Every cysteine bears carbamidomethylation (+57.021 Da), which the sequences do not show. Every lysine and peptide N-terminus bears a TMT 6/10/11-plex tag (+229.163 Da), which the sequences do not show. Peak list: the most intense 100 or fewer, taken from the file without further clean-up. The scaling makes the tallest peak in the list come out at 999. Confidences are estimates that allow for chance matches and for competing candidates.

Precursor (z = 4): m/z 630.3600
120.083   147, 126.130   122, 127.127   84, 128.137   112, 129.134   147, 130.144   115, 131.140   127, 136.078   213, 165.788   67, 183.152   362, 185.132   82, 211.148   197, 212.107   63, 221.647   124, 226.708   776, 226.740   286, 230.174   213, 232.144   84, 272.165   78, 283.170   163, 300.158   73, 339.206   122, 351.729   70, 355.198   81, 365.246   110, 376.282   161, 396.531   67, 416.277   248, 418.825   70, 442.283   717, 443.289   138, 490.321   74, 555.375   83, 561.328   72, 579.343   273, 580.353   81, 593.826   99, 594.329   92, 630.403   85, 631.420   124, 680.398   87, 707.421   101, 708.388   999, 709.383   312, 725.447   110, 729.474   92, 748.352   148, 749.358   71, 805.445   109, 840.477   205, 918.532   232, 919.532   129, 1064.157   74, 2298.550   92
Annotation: 708.388 b4; 442.283 y4; 183.152 int. PL-CO; 709.383 b4 13C; 579.343 b3; 416.277 b2; 918.532 b6; 136.078 immonium Y; 230.174 tag ion; 840.477 y8-CH4SO; 211.148 int. PL; 129.134 tag reporter; 443.289 y4 13C; 919.532 b6 13C; 131.140 tag reporter; 221.647 y4²⁺; 339.206 int. PLQ; 126.130 tag reporter; 130.144 tag reporter; 128.137 tag reporter; 725.447 y7-CH4SO; 805.445 b5; 680.398 a4; 127.127 tag reporter; 232.144 y2; 555.375 y5; 185.132 int. IA; 580.353 b3 13C; 272.165 int. TGL; 300.158 int. AID; 561.328 b3-H2O
Candidates: {"SVYEPLQTGLIAIDSM(ox)IPIGR": 0.90}
Modifications: oxidation on M16
Mass error: +15.6 ppm
Cleavages seen: 8 of 20
Protein match: ATP synthase subunit alpha, chloroplastic (atpA, P56757)
Position in protein: 142-162
Order taken from the database: S1-V2, Q7-M16, P18-I19, G20-R21

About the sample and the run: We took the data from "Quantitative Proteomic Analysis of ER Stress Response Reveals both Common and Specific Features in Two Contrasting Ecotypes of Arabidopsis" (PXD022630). Organism(s): Arabidopsis thaliana. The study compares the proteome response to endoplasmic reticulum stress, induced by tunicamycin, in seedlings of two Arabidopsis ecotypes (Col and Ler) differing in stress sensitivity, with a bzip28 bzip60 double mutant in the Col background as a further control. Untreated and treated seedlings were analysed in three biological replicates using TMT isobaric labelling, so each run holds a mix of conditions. Proteins were proteolysed with trypsin. Acquired on Q Exactive with HCD.